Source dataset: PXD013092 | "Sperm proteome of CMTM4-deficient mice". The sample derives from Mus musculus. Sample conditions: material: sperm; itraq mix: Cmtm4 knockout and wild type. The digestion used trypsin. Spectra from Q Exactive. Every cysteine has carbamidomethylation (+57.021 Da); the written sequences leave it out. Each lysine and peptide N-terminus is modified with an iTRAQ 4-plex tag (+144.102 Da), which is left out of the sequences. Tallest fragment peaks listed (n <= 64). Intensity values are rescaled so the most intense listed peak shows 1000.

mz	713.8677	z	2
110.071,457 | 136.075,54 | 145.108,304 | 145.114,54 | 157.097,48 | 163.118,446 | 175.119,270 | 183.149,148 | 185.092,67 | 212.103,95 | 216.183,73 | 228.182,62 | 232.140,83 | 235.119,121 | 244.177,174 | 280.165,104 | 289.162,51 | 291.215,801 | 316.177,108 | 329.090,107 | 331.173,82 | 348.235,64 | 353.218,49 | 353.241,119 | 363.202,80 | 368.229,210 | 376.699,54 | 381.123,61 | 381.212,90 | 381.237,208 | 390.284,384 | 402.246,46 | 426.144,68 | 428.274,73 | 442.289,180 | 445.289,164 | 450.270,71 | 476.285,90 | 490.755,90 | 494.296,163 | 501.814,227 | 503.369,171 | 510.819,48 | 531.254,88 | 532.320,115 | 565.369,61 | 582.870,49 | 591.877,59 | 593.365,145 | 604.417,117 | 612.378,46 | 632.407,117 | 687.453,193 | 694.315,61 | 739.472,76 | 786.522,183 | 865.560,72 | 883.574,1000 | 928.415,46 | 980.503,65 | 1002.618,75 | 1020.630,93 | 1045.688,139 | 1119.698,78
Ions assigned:
immonium H: 110.071
immonium Y: 136.075
intact tag: 145.108
y1: 291.215
b2: 331.173
y2: 428.274
b4: 531.254
b5: 694.315
b7: 928.415
ID: ADAEYYAAHK (strong, 90%)
Mods: only the fixed ones | Formula: C59[13C]6H95N15[15N]2O19 | Theoretical neutral mass: 1425.7132 Da | Cleavages seen: 6 of 9 | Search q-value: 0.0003 | From protein: Erlin-1 (Erlin1, Q91X78) | Organism: Mus musculus | Precursor neutral mass: 1425.721 Da | Order taken from the database: A1-D2, A3-E4, Y6-A7